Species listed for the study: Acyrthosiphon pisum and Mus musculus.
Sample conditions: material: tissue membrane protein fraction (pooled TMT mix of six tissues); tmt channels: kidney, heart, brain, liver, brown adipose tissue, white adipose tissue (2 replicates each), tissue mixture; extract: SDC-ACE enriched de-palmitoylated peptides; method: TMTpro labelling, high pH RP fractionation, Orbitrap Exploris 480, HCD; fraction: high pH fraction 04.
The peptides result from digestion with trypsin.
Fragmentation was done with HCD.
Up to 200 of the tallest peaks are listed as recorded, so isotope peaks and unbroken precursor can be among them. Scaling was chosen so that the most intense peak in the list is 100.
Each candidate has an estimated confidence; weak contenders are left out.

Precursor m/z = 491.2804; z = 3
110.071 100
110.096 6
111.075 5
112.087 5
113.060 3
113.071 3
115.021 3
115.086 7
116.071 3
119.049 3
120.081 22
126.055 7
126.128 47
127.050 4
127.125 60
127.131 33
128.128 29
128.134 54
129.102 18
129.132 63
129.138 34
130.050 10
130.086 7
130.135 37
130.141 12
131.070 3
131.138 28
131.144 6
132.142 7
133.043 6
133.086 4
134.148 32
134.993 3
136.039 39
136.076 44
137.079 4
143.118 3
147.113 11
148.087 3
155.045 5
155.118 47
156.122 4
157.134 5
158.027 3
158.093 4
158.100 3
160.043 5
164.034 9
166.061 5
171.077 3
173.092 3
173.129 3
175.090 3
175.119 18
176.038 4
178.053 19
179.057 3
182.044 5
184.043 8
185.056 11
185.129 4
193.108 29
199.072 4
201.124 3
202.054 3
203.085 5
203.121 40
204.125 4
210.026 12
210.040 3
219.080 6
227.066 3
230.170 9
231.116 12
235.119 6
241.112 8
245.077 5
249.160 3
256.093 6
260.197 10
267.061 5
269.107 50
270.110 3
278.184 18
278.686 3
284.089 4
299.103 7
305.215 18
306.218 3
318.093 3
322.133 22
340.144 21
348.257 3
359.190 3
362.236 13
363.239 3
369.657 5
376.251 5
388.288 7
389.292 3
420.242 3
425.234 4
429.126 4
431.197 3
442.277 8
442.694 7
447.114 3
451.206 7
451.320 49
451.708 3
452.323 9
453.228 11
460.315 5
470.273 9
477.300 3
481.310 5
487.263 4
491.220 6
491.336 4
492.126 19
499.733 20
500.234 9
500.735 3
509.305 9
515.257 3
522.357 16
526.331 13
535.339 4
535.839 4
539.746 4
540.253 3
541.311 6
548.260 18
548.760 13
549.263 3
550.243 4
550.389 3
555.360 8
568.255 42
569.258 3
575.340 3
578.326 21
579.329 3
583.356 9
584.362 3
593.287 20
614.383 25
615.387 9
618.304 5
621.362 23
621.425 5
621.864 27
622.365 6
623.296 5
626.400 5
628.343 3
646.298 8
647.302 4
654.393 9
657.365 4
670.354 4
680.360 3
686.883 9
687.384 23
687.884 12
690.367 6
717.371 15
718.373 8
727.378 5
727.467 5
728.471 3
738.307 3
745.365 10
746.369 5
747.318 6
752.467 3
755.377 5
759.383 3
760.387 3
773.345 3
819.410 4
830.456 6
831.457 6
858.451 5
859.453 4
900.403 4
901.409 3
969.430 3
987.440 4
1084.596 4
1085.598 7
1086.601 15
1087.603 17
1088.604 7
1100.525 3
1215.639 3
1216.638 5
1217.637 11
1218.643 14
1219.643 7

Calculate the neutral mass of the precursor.
From (m/z − 1.00728) × 3 we get 1470.819 Da.

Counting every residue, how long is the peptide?
10 residues long.

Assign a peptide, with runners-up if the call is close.
VMGDRSVLYK(tmtpro)
Conf.: almost certain

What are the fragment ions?
451.320 = y1, 614.383 = y2, 727.467 = y3, 535.339 = y6^2, 621.362 = y8^2, 686.883 = y9^2, 231.116 = b2, 646.298 = b6, 745.365 = b7, 858.451 = b8, 526.331 = y6-H2O^2, 203.121 = a2, 618.304 = a6, 717.371 = a7, 830.456 = a8, 112.087 = imm R-NH3, 136.076 = imm Y, 305.215 = tag ion, 126.128 = tag reporter, 127.125 = tag reporter, 127.131 = tag reporter, 128.128 = tag reporter, 128.134 = tag reporter, 129.132 = tag reporter, 129.138 = tag reporter, 130.135 = tag reporter, 130.141 = tag reporter, 131.138 = tag reporter, 131.144 = tag reporter, 132.142 = tag reporter, 134.148 = tag reporter, 137.079 = imm Y M+1, 204.125 = a2 M+1, 306.218 = tag ion M+1, 452.323 = y1 M+1, 535.839 = y6^2 M+1, 615.387 = y2 M+1, 621.864 = y8^2 M+1, 622.365 = y8^2 M+2, 647.302 = b6 M+1, 718.373 = a7 M+1, 728.471 = y3 M+1, 746.369 = b7 M+1, 859.453 = b8 M+1

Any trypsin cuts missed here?
Cleavage was missed after R5, for a total of 1.

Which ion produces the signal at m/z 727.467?
m/z 727.467 is due to y3, that is, the last 3 residues (LYK), charge 1+.